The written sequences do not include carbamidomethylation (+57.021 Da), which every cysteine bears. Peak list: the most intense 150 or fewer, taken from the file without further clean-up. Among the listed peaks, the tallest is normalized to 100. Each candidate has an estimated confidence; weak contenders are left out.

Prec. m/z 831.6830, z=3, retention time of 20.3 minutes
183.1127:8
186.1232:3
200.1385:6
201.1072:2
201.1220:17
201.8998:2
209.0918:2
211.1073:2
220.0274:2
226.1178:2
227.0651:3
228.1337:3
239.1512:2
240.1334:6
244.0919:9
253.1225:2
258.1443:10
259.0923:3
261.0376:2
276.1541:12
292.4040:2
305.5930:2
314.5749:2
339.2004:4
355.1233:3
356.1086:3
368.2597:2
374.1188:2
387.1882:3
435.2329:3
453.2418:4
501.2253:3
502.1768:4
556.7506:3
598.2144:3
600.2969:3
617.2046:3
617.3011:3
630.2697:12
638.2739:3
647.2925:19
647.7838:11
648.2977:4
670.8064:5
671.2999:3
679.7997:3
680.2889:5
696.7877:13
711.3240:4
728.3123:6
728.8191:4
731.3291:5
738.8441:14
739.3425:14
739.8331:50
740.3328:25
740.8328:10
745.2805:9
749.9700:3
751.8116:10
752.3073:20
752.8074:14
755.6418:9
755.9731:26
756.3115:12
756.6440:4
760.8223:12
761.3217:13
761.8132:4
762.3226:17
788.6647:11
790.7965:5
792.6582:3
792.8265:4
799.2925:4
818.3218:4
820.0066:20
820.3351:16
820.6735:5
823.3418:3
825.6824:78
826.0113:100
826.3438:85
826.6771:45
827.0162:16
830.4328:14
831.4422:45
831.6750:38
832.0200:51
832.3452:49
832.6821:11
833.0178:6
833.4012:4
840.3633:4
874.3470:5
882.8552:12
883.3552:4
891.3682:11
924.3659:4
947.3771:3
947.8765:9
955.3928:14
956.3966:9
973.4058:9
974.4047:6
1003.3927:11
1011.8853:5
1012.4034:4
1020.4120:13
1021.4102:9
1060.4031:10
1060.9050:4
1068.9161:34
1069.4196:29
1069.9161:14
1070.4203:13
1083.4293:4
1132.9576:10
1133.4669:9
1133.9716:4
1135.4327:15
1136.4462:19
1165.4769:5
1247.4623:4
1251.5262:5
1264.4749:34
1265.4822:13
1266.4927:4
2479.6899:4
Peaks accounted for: 826.0113 (p-H2O³⁺ isotope), 826.3438 (p-H2O³⁺ 2nd isotope), 825.6824 (p-H2O³⁺), 826.6771 (p-H2O³⁺ 3rd isotope), 831.6750 (p³⁺), 1264.4749 (y10), 1068.9161 (y17²⁺), 1069.4196 (y17²⁺ isotope), 752.3073 (y12-NH3²⁺), 647.2925 (y5), 1136.4462 (y9 isotope), 201.1220 (a2), 762.3226 (y6), 1135.4327 (y9), 955.3928 (b8-H2O), 1069.9161 (y17²⁺ 2nd isotope), 752.8074 (y12-NH3²⁺ isotope), 1070.4203 (y17²⁺ 3rd isotope), 1265.4822 (y10 isotope), 1020.4120 (y8), 761.3217 (y12²⁺ isotope), 696.7877 (y11²⁺), 630.2697 (y5-NH3), 760.8223 (y12²⁺), 882.8552 (y14²⁺), 276.1541 (y2), 788.6647 (y19³⁺), 891.3682 (y7), 1003.3927 (y8-NH3), 258.1443 (y2-H2O), 751.8116 (y12-H2O²⁺), 1060.4031 (y17-NH3²⁺), 1132.9576 (y18²⁺), 244.0919 (int NE), 755.6418 (y18³⁺), 956.3966 (b8-H2O isotope), 973.4058 (b8), 1133.4669 (y18²⁺ isotope), 1021.4102 (y8 isotope), 728.3123 (b12-H2O²⁺), 974.4047 (b8 isotope), 670.8064 (b11-H2O²⁺), 1165.4769 (b19-NH3²⁺), 874.3470 (y7-NH3), 1011.8853 (y16²⁺), 648.2977 (y5 isotope), 1247.4623 (y10-NH3), 711.3240 (b6-H2O), 883.3552 (y14²⁺ isotope), 792.8265 (b13-H2O²⁺), 339.2004 (b3-H2O), 1133.9716 (y18²⁺ 2nd isotope), 728.8191 (b12-H2O²⁺ isotope), 1060.9050 (y17-NH3²⁺ isotope), 502.1768 (int NEEE), 1266.4927 (y10 2nd isotope), 453.2418 (b4-H2O), 818.3218 (y13²⁺), 840.3633 (b7-H2O), 679.7997 (b11²⁺), 600.2969 (b5), 947.3771 (y15²⁺), 259.0923 (int EE), 356.1086 (int EED-H2O), 387.1882 (y3-H2O), 671.2999 (b11-NH3²⁺), 501.2253 (y4-H2O), 374.1188 (int EED), 211.1073 (b2-H2O)
Proposed peptides:
  EVKNEEEDQKEDEEDQNEEK, 0.99
PTMs: none
Chemical formula: C98H153N27O49
Error: -1.6 ppm
Explained intensity: 63%
Source protein: High mobility group nucleosome-binding domain-containing protein 5 (HMGN5, P82970)
Organism: Homo sapiens
Order taken from the database: Q16-E18, E19-K20

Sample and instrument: Sample origin: Homo sapiens. Conditions of this sample: strain: K562; treatment: none (nuclear proteome); extract: nuclear extract, FASP digest; method: label-free, UPS2 spike-in. The fragmentation method was HCD.